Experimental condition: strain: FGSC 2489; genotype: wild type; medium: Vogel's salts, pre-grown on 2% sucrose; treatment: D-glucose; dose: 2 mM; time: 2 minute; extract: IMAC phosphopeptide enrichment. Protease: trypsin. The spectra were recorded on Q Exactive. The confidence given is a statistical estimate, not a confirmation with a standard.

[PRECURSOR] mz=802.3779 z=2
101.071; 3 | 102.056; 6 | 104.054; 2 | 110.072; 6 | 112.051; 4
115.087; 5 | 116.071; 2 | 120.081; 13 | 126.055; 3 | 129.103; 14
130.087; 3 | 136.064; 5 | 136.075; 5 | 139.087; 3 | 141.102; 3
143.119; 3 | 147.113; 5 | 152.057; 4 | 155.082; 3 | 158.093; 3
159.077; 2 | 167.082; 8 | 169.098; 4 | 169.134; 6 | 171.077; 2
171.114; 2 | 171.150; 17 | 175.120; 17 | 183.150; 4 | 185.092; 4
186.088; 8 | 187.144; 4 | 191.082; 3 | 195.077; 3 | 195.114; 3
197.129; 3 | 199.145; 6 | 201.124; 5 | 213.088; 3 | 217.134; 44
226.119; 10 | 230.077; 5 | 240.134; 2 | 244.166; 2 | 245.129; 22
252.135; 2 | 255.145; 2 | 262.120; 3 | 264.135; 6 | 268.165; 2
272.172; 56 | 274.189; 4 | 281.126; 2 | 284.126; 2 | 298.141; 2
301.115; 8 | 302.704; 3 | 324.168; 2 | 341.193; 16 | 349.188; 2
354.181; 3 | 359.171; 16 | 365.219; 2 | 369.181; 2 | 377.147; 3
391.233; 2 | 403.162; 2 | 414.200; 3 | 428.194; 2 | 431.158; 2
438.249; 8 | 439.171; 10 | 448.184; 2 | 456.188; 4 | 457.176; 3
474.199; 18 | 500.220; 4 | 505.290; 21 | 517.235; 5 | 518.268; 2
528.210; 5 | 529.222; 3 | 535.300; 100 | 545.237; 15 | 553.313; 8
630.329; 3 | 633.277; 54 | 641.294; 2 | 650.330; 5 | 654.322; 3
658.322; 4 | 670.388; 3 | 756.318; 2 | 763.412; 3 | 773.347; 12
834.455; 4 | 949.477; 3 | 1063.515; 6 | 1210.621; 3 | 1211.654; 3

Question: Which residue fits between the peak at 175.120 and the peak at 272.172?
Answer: Taking the difference yields 97.052, in agreement with proline (P), residue mass 97.053.

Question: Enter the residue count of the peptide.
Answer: 14 residues long.

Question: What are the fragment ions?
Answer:
175.120	y1+ +R
272.172	y2+ +P
439.171	y3+ +S(+79.97)
633.277	y5+ +PP
199.145	b2+ +VV
158.093	y1-NH3+
255.145	y2-NH3+
341.193	y3-H3PO4+
438.249	y4-H3PO4+
535.300	y5-H3PO4+
650.330	y6-H3PO4+
763.412	y7-H3PO4+
834.455	y8-H3PO4+
949.477	y9-H3PO4+
1063.515	y10-H3PO4+
654.322	b6-H2O+
171.150	a2+
169.134	internal-VP-CO
185.092	internal-DP-CO
195.114	internal-PP
197.129	internal-VP
213.088	internal-DP
217.134	internal-PF-CO
230.077	internal-ND
245.129	internal-PF
262.120	internal-FN
301.115	internal-NDA
359.171	internal-PFN
377.147	internal-FND
414.200	internal-NDAI
448.184	internal-FNDA
474.199	internal-PFND
545.237	internal-PFNDA
658.322	internal-PFNDAI
120.081	imm(F)

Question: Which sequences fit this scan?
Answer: VVPFNDAIDPPS(+79.97)PR, secure

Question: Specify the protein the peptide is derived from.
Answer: Vesicle-mediated transporter Vid24 (NCU04406, Q7RZ68), residues 4 to 17.